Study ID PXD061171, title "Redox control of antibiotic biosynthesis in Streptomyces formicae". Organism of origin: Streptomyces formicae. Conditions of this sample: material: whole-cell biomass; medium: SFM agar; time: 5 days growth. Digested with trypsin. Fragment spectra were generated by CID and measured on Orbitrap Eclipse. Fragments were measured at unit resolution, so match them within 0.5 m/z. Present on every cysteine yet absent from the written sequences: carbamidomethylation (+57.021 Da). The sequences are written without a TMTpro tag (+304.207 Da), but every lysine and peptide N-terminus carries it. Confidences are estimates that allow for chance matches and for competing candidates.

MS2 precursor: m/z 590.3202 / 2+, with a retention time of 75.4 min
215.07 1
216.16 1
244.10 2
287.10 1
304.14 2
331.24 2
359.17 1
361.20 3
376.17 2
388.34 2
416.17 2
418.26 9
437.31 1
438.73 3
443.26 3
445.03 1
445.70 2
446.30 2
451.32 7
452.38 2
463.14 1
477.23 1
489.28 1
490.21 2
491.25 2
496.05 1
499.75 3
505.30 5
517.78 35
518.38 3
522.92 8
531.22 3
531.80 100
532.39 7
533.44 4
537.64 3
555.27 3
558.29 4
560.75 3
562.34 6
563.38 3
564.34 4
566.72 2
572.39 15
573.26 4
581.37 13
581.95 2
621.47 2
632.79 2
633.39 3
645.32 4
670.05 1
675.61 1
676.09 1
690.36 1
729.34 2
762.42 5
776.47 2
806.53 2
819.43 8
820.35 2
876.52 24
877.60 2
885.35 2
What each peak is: y2 304.14 | y3 361.20 | b1 418.26 | y4 490.21 | b2 505.30 | prec-H2O++ 581.37 | b3 633.39 | y7 762.42 | b5 819.43 | b5 iso1 820.35 | b6 876.52 | b6 iso1 877.60
Peptide matches: {"ISQGEGWV": "99%"}
Mods: only the fixed ones
Chemical formula: C47[13C]7H83N11[15N]2O16
Calculated monoisotopic mass: 1178.6256 Da
Cleavages seen: 6 of 7
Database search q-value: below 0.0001
Protein: Putative two-component system response regulator (KY5_2385, A0A291Q7D1)
Position in protein: 195-202
Precursor neutral mass: 1178.626 Da
Residues whose order the peaks leave open: W7-V8